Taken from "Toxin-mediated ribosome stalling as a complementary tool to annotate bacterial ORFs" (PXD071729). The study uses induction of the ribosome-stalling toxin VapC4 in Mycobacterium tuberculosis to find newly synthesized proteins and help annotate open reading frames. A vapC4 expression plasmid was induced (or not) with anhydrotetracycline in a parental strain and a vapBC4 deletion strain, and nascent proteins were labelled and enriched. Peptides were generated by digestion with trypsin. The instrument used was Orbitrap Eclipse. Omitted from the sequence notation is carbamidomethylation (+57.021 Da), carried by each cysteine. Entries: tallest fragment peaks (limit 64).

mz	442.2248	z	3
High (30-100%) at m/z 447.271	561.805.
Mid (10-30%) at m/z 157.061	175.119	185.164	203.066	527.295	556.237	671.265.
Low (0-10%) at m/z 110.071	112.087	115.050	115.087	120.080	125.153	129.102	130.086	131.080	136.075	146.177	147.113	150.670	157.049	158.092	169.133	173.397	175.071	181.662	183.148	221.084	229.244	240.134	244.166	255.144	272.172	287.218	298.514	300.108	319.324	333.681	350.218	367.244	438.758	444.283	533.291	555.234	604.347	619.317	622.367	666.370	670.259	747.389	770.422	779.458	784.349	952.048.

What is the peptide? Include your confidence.
1. SDGGDPLRPASPR (0.99)

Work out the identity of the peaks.
y8^2 at 447.271 | y11^2 at 561.805 | y5 at 527.295 | y1 at 175.119 | b2 at 203.066 | int(GG) at 115.050 | a2 at 175.071 | y2-NH3 at 255.144 | y8-NH3^2 at 438.758 | y10^2 at 533.291 | y12^2 at 619.317 | y6-NH3 at 666.370 | int(PLR) at 367.244 | y2 at 272.172 | y1-NH3 at 158.092 | int(PLRPAS) at 622.367 | y7-NH3 at 779.458 | imm R-NH3 at 112.087

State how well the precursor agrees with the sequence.
Calculation gives m/z 442.2250, hence an error of -0.4 ppm.

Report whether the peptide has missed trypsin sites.
Zero missed sites.